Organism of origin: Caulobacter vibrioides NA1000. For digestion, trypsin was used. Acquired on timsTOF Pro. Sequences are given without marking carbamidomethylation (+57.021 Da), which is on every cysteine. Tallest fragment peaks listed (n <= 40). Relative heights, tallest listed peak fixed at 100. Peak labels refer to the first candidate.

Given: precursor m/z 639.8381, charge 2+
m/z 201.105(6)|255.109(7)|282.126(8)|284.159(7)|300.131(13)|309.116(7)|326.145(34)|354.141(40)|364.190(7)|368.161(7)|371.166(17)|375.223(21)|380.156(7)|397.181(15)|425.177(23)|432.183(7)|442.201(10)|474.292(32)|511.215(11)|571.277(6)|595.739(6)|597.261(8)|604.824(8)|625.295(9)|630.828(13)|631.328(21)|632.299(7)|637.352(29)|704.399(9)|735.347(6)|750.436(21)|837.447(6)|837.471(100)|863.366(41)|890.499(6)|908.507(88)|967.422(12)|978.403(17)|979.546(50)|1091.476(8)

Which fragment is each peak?
375.22 [y3 +VEK], 474.29 [y4 +V], 637.35 [y5 +Y], 750.44 [y6 +L], 837.47 [y7 +S], 908.51 [y8 +A], 979.55 [y9 +A], 300.13 [b4], 371.17 [b5 +A], 442.20 [b6 +A], 890.50 [y8-H2O], 354.14 [b5-NH3], 425.18 [b6-NH3], 625.30 [b8-NH3], 630.83 [parent-H2O 2+], 631.33 [parent-NH3 2+]

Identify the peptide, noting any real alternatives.
AGGNAASLYVVEK
ID confidence: 0.99
Runners-up: -

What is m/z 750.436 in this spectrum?
The ion y6 gives the peak at m/z 750.436; it corresponds to the last 6 residues (LYVVEK), charge 1+.

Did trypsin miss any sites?
Count: 0.